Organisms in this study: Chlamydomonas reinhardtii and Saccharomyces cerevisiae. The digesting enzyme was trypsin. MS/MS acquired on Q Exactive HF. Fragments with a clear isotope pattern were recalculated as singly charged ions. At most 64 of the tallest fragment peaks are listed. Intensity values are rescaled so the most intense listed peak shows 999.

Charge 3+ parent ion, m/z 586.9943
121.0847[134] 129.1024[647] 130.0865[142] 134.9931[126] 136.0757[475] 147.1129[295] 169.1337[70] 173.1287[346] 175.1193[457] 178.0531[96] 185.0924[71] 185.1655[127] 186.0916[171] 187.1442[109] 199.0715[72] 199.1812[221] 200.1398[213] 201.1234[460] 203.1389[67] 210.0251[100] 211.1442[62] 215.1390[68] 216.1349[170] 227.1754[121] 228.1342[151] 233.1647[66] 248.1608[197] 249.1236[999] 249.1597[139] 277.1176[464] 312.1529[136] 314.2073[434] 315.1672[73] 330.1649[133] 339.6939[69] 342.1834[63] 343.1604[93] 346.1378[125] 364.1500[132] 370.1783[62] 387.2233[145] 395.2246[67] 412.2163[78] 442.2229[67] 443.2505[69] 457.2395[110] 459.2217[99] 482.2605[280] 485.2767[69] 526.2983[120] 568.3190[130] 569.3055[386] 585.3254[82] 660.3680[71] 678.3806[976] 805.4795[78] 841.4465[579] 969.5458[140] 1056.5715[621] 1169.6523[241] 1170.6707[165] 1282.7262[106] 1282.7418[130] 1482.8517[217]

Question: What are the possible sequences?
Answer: FESLIISKYPVSFTK
Confidence: 99%

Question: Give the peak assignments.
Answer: 147.1129: y1; 248.1608: y2; 395.2246: y3; 482.2605: y4; 678.3806: y6; 339.6939: y6^2; 841.4465: y7; 969.5458: y8; 485.2767: y8^2; 1056.5715: y9; 1169.6523: y10; 585.3254: y10^2; 1282.7418: y11; 1482.8517: y13; 277.1176: b2; 364.1500: b3; 129.1024: y1-18; 130.0865: y1-17; 660.3680: y6-18; 412.2163: y7-18^2; 346.1378: b3-18; 459.2217: b4-18; 249.1236: a2; 173.1287: internal SL-28; 199.1812: internal LI-28; 201.1234: internal SL; 216.1349: internal SK; 227.1754: internal LI; 312.1529: internal ESL-18; 314.2073: internal SLI; 330.1649: internal ESL; 443.2505: internal ESLI; 136.0757: imm. Y

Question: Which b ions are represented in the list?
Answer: b2 and b3.

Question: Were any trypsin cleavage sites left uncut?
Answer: No cut occurred after K8, so the count is 1.

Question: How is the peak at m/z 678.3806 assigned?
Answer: m/z 678.3806 is assigned as y6, that is, the last 6 residues (PVSFTK), charge 1+.

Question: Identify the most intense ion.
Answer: What appears at m/z 249.1236 is a2, namely the first 2 residues (FE), charge 1+, minus CO.